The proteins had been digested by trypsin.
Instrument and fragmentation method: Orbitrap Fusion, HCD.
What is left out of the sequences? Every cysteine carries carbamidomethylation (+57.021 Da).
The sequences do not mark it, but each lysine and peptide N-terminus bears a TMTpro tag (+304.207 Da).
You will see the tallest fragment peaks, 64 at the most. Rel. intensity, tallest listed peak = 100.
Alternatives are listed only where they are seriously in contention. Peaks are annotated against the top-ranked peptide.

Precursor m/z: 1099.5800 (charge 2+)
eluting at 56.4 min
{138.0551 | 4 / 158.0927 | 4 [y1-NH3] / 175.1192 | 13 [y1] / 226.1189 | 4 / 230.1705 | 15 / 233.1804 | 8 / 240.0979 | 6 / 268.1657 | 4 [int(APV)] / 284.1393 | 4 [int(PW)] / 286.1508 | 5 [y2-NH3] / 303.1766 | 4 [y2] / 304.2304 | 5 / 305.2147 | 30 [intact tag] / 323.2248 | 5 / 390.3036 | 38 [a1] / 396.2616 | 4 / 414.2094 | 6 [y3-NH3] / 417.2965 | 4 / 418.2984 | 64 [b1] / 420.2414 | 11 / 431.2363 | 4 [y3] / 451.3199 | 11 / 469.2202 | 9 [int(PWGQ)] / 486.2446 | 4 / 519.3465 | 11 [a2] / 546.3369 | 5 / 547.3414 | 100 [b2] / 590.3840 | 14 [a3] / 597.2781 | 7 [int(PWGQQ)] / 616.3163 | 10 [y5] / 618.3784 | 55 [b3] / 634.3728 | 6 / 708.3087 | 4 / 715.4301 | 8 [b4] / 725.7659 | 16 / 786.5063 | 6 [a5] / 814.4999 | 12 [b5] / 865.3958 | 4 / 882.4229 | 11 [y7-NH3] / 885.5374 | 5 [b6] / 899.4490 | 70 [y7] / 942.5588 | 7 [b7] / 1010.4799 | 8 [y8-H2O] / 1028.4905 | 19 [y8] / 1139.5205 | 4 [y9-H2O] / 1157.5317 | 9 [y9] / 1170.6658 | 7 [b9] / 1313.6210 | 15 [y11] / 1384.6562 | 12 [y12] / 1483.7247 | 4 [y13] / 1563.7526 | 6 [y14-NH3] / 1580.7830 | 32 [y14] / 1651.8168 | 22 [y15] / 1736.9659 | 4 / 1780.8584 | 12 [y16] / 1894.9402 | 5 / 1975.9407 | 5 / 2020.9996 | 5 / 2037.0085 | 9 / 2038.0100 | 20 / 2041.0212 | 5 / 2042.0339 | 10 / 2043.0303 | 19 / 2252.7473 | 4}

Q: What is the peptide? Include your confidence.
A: LEAPVAGVEEPWGQQQR
ID confidence: 99%
Alternatives: none found

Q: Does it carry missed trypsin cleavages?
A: No missed cleavages.

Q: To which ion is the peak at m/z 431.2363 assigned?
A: Assignment for m/z 431.2363: y3, i.e. the last 3 residues (QQR), charge 1+.

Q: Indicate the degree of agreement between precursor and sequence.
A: The mass error is +0.1 ppm, as the calculated m/z is 1099.5799.

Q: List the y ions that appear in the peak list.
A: y1, y2, y3, y5, y7, y8, y9, y11, y12, y13, y14, y15 and y16.